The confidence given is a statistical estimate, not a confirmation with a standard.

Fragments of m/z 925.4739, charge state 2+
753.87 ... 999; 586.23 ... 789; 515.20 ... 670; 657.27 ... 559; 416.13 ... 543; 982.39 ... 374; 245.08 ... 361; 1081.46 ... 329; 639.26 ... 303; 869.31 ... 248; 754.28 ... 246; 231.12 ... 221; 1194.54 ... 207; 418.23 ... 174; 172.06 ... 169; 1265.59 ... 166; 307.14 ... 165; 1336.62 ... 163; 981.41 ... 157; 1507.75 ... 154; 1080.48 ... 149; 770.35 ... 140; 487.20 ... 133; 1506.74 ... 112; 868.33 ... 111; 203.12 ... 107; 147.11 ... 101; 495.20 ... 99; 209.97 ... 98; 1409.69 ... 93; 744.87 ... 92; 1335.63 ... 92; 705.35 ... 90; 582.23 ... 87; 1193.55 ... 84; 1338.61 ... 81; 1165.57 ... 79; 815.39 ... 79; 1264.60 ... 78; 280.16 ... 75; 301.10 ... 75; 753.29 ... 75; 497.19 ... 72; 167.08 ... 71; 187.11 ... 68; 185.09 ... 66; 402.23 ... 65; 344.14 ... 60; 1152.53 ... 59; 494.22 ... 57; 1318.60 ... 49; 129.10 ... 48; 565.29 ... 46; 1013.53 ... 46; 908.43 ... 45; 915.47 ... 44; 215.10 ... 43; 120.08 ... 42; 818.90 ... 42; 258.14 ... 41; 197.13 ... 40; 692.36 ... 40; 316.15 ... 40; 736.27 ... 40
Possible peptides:
1) VMIPPFGTVTDVVSMEK (prob. 99%)
Elemental formula: C83H136N18O25S2 | Theoretical neutral mass: 1848.9365 Da | Explained intensity: 23% | Bonds covered: 8 of 16 | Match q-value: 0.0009
Peak assignments:
753.87 ... 999 (y14++); 586.23 ... 789 (?); 515.20 ... 670 (?); 657.27 ... 559 (?); 416.13 ... 543 (?); 982.39 ... 374 (?); 245.08 ... 361 (?); 1081.46 ... 329 (?); 639.26 ... 303 (?); 869.31 ... 248 (?); 754.28 ... 246 (?); 231.12 ... 221 (b2); 1194.54 ... 207 (?); 418.23 ... 174 (?); 172.06 ... 169 (?); 1265.59 ... 166 (?); 307.14 ... 165 (?); 1336.62 ... 163 (?); 981.41 ... 157 (?); 1507.75 ... 154 (y14 13C); 1080.48 ... 149 (?); 770.35 ... 140 (?); 487.20 ... 133 (?); 1506.74 ... 112 (y14); 868.33 ... 111 (?); 203.12 ... 107 (a2); 147.11 ... 101 (y1); 495.20 ... 99 (?); 209.97 ... 98 (?); 1409.69 ... 93 (y13); 744.87 ... 92 (y14-H2O++); 1335.63 ... 92 (?); 705.35 ... 90 (y13++); 582.23 ... 87 (?); 1193.55 ... 84 (?); 1338.61 ... 81 (?); 1165.57 ... 79 (y11); 815.39 ... 79 (?); 1264.60 ... 78 (?); 280.16 ... 75 (?); 301.10 ... 75 (?); 753.29 ... 75 (?); 497.19 ... 72 (?); 167.08 ... 71 (?); 187.11 ... 68 (?); 185.09 ... 66 (?); 402.23 ... 65 (?); 344.14 ... 60 (?); 1152.53 ... 59 (?); 494.22 ... 57 (y4); 1318.60 ... 49 (?); 129.10 ... 48 (y1-H2O); 565.29 ... 46 (?); 1013.53 ... 46 (?); 908.43 ... 45 (y8); 915.47 ... 44 (?); 215.10 ... 43 (?); 120.08 ... 42 (imm F); 818.90 ... 42 (?); 258.14 ... 41 (y2-H2O); 197.13 ... 40 (?); 692.36 ... 40 (y6); 316.15 ... 40 (internal VTD); 736.27 ... 40 (?)

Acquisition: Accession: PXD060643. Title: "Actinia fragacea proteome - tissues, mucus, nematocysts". Organism of origin: Actinia fragacea. Experimental condition: extract: SDT buffer protein extract, trypsin digest. Proteins were proteolysed with trypsin. Data acquired on Q Exactive HF.